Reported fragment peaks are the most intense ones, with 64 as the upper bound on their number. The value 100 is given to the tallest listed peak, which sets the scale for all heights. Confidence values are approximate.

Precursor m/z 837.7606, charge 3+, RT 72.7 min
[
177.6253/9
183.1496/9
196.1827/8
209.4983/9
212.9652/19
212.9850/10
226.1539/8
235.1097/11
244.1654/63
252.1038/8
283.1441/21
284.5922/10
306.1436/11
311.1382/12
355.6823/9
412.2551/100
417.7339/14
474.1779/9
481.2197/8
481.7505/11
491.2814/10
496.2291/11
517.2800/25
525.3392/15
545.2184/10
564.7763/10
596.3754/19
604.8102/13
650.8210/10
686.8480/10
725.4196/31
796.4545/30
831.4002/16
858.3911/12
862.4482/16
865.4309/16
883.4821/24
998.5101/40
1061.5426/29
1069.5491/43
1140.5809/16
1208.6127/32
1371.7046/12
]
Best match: AGAPLGFHNPVFYAADSAEALPAPK (prob. 0.99)
Mods: none | Chemical formula: C117H171N29O33 | Monoisotopic mass: 2510.2594 Da | Error: +0.2 ppm | Matched intensity: 69% | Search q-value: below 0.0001 | Protein match: Protein amnionless (AMN, F1MQD9) | Residues: 415-439 | Taxon: Bos taurus | Residues whose order the peaks leave open: A1-N9, P22-A23, P24-K25
Interpreted peaks:
y4 412.2551
y2 244.1654
y11 1069.5491
y10 998.5101
b12 1208.6127
y7 725.4196
y8 796.4545
b11 1061.5426
y9 883.4821
internal-FY-CO 283.1441
y6 596.3754
b9 865.4309
y12 1140.5809
y5 525.3392
b12 2+ 604.8102
internal-FY 311.1382
b13 1371.7046
b10 2+ 481.7505
internal-YAA 306.1436
internal-FHNP 496.2291
y2-H2O 226.1539

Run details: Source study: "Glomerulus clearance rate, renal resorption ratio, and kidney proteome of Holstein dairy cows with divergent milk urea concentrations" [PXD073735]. In terms of species, the sample is from Bos taurus. Experimental condition: strain: German Holstein; material: kidney cortex and medulla; medium: total mixed ration, 15% crude protein. Cleaved with trypsin. Instrument = Q Exactive HF.